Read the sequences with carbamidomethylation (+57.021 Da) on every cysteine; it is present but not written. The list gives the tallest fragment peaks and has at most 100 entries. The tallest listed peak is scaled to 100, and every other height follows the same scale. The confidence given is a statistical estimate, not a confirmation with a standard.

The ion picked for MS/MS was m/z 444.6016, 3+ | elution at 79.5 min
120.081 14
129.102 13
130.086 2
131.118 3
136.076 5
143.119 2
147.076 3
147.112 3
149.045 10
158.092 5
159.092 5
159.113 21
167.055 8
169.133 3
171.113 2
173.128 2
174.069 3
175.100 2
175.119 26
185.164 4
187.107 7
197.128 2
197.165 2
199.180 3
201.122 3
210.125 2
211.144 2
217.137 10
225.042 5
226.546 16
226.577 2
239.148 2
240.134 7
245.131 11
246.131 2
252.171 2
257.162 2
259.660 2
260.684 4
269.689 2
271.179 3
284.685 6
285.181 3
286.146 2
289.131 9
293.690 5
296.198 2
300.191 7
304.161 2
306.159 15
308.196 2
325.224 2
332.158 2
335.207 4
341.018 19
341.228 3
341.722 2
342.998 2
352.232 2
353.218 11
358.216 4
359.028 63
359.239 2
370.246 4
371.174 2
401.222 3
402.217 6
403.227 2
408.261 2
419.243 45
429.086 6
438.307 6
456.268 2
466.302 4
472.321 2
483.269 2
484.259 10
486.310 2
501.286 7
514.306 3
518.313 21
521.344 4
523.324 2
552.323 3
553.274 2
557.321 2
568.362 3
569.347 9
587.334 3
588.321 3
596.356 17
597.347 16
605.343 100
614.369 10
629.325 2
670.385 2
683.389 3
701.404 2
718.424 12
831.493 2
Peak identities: 120.081 is b2-H2O++; 158.092 is y1-NH3+; 159.113 is int(SV-CO); 173.128 is int(IS-CO); 175.119 is y1+; 187.107 is int(SV); 201.122 is int(IS); 210.125 is y3++; 217.137 is int(LM-CO); 239.148 is b2-H2O+; 240.134 is b2-NH3+; 245.131 is int(LM); 257.162 is b2+; 259.660 is y4++; 289.131 is y2-NH3+; 300.191 is int(ISV); 306.159 is y2+; 352.232 is b3-H2O+; 353.218 is b3-NH3+; 358.216 is int(LML); 370.246 is b3+; 402.217 is y3-NH3+; 419.243 is y3+; 484.259 is b4-NH3+; 486.310 is int(KLML); 501.286 is b4+; 518.313 is y4+; 587.334 is y5-H2O+; 588.321 is y5-NH3+; 596.356 is b5-H2O+; 597.347 is b5-NH3+; 605.343 is y5+; 614.369 is b5+; 701.404 is y6-NH3+; 718.424 is y6+
Leading candidate: QKLMLISVLMR, secure, 99%
Chemical formula: C59H110N16O14S2
Mass error: +0.1 ppm
Matched intensity: 59%
Cleavages seen: 9 of 10
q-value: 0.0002
Protein match: ABC-type multidrug transport system, ATPase component (Ferpe_0801, H9UBM4)
Position in protein: 142-152
Species: Fervidobacterium pennivorans
Observed mass: 1330.783 Da

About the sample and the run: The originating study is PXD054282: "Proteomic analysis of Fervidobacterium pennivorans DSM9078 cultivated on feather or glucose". Organism(s): Fervidobacterium pennivorans DSM 9078. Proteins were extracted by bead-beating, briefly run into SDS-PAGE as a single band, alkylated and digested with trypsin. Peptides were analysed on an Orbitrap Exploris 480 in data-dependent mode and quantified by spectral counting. Sample details: strain: DSM 9078; genome: CP003260. Digest: trypsin. Acquisition instrument: Orbitrap Exploris 480.